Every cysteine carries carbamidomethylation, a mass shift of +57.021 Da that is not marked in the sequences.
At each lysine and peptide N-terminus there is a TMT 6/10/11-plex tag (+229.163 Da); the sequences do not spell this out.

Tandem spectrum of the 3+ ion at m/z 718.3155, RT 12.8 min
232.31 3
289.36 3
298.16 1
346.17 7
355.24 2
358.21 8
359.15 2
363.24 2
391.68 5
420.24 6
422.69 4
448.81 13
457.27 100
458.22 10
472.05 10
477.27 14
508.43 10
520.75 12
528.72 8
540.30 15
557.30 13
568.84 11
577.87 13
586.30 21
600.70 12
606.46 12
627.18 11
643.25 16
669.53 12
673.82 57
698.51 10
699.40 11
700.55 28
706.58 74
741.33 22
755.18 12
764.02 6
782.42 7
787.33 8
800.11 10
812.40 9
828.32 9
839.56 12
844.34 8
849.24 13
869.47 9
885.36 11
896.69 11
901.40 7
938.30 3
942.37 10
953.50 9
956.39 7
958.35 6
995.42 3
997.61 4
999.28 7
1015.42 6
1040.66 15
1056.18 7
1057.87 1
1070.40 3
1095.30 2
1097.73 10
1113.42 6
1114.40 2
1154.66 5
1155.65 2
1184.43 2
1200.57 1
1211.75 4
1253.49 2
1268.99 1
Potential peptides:
- QVPGGGGGGGSGGGGGSGGGGS(ph)GGGR (confidence 99%)
Modified residues: phosphorylation on S22; Molecular formula: C76[13C]4H131N31[15N]O36P; Precursor mass error: +0.0 ppm; Explained intensity: 69%; Backbone bonds with an ion: 17 of 25; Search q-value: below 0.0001; Source protein: Signal recognition particle subunit SRP68 (SRP68, Q9UHB9); Location: 6-31; Species: Homo sapiens; Measured neutral mass: 2151.925 Da; Residues whose order the peaks leave open: P3-G7, G20-S22, G25-R26
Assigned peaks:
232.31	y2
289.36	y3
346.17	y4
627.18	y7
741.33	y9
828.32	y10
885.36	y11
942.37	y12
999.28	y13
528.72	y14^2+
1113.42	y15
557.30	y15^2+
1200.57	y16
600.70	y16^2+
358.21	b1
457.27	b2
782.42	b7
839.56	b8
896.69	b9
953.50	b10
1040.66	b11
1097.73	b12
1154.66	b13
577.87	b13^2+
1211.75	b14
606.46	b14^2+
764.02	b19^2+
586.30	y8-98
643.25	y9-98
787.33	y11-98
844.34	y12-98
422.69	y12-98^2+
901.40	y13-98
958.35	y14-98
1015.42	y15-98
508.43	y15-98^2+
568.84	b13-18^2+
755.18	b19-18^2+
706.58	b17^2+ or y20-17^2+
800.11	y24-98^2+ or y23^2+
849.24	y24^2+ or y25-98^2+
359.15	b1 iso1
458.22	b2 iso1
1114.40	y15 iso1
1155.65	b13 iso1

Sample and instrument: Sample organism: Homo sapiens. The sample: strain: ALL-5 primary acute lymphoblastic leukemia cells; material: cells (G1 phase, elutriated); health: acute lymphoblastic leukemia; medium: Iscove's Modified Dulbecco's Medium with supplements; extract: phosphopeptide enriched (TiO2 and Fe-NTA). The digestion used trypsin. The mass spectrometer was Orbitrap Fusion Lumos. Low-resolution MS/MS; allow 0.5 m/z on fragment masses.